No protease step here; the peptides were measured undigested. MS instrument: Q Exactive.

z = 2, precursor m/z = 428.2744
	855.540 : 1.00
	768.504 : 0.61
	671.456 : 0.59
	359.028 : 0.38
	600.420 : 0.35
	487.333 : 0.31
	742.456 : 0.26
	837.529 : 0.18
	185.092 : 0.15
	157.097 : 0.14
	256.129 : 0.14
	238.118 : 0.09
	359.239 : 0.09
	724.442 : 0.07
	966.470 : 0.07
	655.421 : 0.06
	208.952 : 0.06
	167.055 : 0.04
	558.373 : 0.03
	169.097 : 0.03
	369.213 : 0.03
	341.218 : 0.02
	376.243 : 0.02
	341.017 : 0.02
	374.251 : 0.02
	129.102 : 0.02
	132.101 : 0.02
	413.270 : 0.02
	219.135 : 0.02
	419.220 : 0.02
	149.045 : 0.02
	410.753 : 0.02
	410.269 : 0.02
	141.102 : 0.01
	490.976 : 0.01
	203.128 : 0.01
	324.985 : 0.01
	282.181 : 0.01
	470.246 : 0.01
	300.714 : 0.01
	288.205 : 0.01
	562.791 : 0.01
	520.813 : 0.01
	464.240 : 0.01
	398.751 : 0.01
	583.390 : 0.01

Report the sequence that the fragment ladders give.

The neutral mass of the precursor (m/z 428.2744, 2+) is 854.534 Da.

y series read C-terminus first; origin at water plus a proton (19.018):
y1 132.101: +113.083 = L/I
y2 288.205: +156.104 = R
y3 359.239: +71.034 = A
y4 487.333: +128.094 = K
y5 600.420: +113.087 = L/I
y6 671.456: +71.036 = A
y7 768.504: +97.048 = P
Intact peptide (MH+) less the final y ion: 87.04 = S

From the N-terminus, the b series, with one proton (1.007) as its origin:
b2 185.092: +184.085 = a gap that could be P + S
b3 256.129: +71.037 = A
b4 369.213: +113.084 = L/I
b ion 724.442: +355.229 = a gap, left open
Delta mass, final b ion to full peptide (MH+ minus water): 113.09 = L/I

This spectrum was matched to SPALKARL, which has a computed mass of 854.534 Da. Caveat: nothing in these steps tells L from I.

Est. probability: 98%
Peak labels:
132.101	y1
141.102	int PA-CO
157.097	a2
169.097	int PA
185.092	b2
238.118	b3-H2O
256.129	b3
282.181	int PAL
288.205	y2
300.714	y5^2
341.218	a4
359.239	y3
369.213	b4
376.243	y7-NH3^2
487.333	y4
583.390	y5-NH3
600.420	y5
671.456	y6
724.442	b7
768.504	y7
855.540	parent